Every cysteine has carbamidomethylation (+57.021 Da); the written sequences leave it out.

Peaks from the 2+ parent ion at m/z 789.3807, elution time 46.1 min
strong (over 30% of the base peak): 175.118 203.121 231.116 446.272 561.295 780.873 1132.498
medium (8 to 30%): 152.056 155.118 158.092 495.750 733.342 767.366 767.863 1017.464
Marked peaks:
* 175.118 = y_1 +R
* 446.272 = y_4 +TVA
* 561.295 = y_5 +D
* 733.342 = y_7 +GD
* 495.750 = y_9(2+) +TR
* 231.116 = b_2 +VM
* 1017.464 = b_9
* 1132.498 = b_10 +D
* 158.092 = y_1-NH3
* 203.121 = a_2
* 780.873 = precursor-NH3(2+)
Match: VMVEETRGDDTVAR
Reliability: good, 90%
Close rivals: none
Molecular formula: C63H108N20O25S
Calculated monoisotopic mass: 1576.7515 Da
Precursor error: -3.0 ppm
Explained intensity: 89%
Backbone bonds with an ion: 6 of 13
Protein: Diguanylate cyclase, putative (SPO2747, Q5LPV2)
Location: 221-234
Observed mass: 1576.747 Da

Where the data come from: Species listed for the study: Alteromonas macleodii and Ruegeria pomeroyi DSS-3. Recorded for this sample: strain: DSS-3; material: cells; medium: acetate. Proteins were proteolysed with trypsin. The mass spectrometer used for acquisition was Orbitrap Fusion.